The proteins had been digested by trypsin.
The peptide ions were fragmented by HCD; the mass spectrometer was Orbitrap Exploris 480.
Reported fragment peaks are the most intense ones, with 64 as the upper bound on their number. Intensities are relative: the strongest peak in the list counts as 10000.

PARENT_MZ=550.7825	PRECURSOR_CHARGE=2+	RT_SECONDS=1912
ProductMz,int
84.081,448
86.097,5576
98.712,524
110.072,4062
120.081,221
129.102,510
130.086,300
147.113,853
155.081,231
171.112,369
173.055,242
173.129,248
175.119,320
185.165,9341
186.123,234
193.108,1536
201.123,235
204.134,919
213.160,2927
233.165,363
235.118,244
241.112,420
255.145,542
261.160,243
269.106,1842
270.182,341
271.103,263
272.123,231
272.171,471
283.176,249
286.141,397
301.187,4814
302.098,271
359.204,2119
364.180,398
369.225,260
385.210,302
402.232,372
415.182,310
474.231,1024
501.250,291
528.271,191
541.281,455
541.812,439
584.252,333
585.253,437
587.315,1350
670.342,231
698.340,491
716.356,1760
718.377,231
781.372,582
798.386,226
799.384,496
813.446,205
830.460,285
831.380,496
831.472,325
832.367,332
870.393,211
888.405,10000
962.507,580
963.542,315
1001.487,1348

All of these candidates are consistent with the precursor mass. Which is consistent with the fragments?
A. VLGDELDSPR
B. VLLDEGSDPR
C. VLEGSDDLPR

Pick A, VLGDELDSPR. Per candidate, the matched b and y ions number 13 for A, 7 for B and 6 for C.

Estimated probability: 0.99
Identified fragments:
ion	m/z
y8	888.405
a2	185.165
imm. L/I	86.097
b2	213.160
y3	359.204
y6	716.356
y5	587.315
y9	1001.487
y4	474.231
y2-NH3	255.145
y7	831.380
y6-H2O	698.340
y2	272.171
int LGD	286.141
int LG	171.112
b3	270.182
y1	175.119
int LGDE	415.182
b4	385.210
y9++	501.250
int GDE	302.098
int GD	173.055
y8-H2O	870.393
Probable second peptide in the scan: HMLSDLTPGK, charge 2, m/z 549.78; its peaks: y1 147.113, y2 204.134, b2 269.106, y3 301.187, y4 402.232, b5 584.252, b7 798.386, y8 830.460